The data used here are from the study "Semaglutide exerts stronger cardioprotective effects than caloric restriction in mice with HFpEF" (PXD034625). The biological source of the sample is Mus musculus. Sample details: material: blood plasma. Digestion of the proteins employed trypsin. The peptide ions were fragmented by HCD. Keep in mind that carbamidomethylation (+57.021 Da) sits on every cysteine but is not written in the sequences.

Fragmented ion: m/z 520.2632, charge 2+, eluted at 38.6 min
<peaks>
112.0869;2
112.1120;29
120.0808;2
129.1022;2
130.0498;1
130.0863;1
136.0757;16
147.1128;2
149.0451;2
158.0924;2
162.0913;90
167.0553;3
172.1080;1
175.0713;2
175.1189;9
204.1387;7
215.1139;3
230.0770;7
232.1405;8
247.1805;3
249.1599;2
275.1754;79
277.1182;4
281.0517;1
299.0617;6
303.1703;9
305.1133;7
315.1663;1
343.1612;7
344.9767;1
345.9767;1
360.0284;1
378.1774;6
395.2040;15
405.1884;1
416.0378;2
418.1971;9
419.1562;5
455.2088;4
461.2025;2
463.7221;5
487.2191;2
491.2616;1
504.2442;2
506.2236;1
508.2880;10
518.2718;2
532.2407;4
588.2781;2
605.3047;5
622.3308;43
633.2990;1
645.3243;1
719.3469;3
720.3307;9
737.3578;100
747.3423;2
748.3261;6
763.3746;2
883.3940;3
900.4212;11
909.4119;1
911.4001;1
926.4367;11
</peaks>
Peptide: [Delta:H(2)C(2)]-IYDNLYGR
Confidence: 85%
PTMs: an acetaldehyde adduct on the N-terminus | Calculated monoisotopic mass: 1038.5134 Da | Mass error: -1.5 ppm | Explained intensity: 68% | Bonds covered: 7 of 7 | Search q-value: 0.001 | From protein: Phosphatidylinositol-glycan-specific phospholipase D (Gpld1, O70362) | Position in protein: 188-195 | Precursor neutral mass: 1038.512 Da
Fragment ions:
  112.0869 immonium R-17
  112.1120 a1
  136.0757 immonium Y
  158.0924 y1-17
  175.1189 y1
  215.1139 y2-17
  230.0770 DN internal
  232.1405 y2
  275.1754 a2
  303.1703 b2
  343.1612 DNL internal
  378.1774 y3-17
  395.2040 y3
  418.1971 b3
  491.2616 y4-17
  504.2442 a4
  506.2236 YDNL internal
  508.2880 y4
  532.2407 b4
  605.3047 y5-17
  622.3308 y5
  645.3243 b5
  719.3469 y6-18
  720.3307 y6-17
  737.3578 y6
  883.3940 y7-17
  900.4212 y7